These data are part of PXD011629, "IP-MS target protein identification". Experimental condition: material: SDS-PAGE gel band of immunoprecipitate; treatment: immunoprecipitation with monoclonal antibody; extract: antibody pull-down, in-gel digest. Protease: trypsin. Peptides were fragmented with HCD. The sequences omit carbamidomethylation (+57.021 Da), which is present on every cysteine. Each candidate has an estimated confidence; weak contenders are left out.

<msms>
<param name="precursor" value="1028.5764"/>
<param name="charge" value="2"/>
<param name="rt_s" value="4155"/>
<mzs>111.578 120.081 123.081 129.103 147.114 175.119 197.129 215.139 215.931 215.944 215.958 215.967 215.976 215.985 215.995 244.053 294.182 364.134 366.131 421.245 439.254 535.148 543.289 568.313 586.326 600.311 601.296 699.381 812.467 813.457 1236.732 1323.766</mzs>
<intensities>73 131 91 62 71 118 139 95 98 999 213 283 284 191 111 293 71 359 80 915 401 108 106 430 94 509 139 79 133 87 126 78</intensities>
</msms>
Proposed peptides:
1. (pyro)-QIITFFSPLTILVGPNGAGK 0.90
PTMs: cyclisation to pyroglutamate on the N-terminus; Error: -1.1 ppm; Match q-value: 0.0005; Organism: Homo sapiens; Precursor neutral mass: 2055.138 Da; Order taken from the database: Q1-T4, P8-I11, P15-G19
Explained peaks:
m/z 120.081: imm. F
m/z 129.103: y1-H2O
m/z 147.114: y1
m/z 197.129: a2
m/z 215.139: internal-IT
m/z 421.245: b4-H2O
m/z 439.254: b4
m/z 543.289: y6
m/z 568.313: b5-H2O
m/z 586.326: b5
m/z 600.311: y7
m/z 699.381: y8
m/z 812.467: y9
m/z 1236.732: y13
m/z 1323.766: y14